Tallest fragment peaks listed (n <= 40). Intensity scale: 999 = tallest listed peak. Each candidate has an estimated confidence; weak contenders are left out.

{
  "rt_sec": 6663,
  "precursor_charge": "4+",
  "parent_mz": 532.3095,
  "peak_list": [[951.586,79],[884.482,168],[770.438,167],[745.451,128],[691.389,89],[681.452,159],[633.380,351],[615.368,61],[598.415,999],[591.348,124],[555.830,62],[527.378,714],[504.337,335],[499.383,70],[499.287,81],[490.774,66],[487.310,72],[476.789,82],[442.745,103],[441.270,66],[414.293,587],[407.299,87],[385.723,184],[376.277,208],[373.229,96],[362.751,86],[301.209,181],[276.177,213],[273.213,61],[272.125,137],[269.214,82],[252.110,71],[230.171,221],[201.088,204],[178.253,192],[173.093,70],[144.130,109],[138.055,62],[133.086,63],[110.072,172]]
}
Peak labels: 110.072 immonium H | 173.093 int AE-CO | 201.088 int AE | 230.171 intact tag | 252.110 int NH | 272.125 int AEA | 273.213 a1 | 301.209 b1 | 376.277 y1 | 385.723 y4++ | 414.293 b2 | 442.745 y5++ | 487.310 y2-NH3 | 490.774 y6-NH3++ | 499.287 y6++ | 499.383 a3 | 504.337 y2 | 527.378 b3 | 555.830 y7++ | 591.348 y8++ | 598.415 b4 | 615.368 y3-H2O | 633.380 y3 | 681.452 b5-CH4SO | 691.389 y10++ | 745.451 b5 | 770.438 y4 | 884.482 y5
Possible identities:
1. [TMT6plex]-ALLAM[Oxidation]AEALLNHEQK[TMT6plex] - very strong
Chemical formula: C88[13C]8H162N22[15N]2O27S
Calculated monoisotopic mass: 2125.1971 Da
Precursor error: +5.5 ppm
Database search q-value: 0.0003
Taxon: Desulfitobacterium hafniense
Order taken from the database: A6-E7

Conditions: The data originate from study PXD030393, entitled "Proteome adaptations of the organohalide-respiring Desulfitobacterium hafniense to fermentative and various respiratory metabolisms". The specimen is from Desulfitobacterium hafniense DCB-2. Sample details: strain: DCB-2; material: cells; extract: OFF-Gel peptide fraction; fraction: 05. Proteolysis was carried out with trypsin. Instrument: Orbitrap Fusion Lumos (fragmentation by HCD).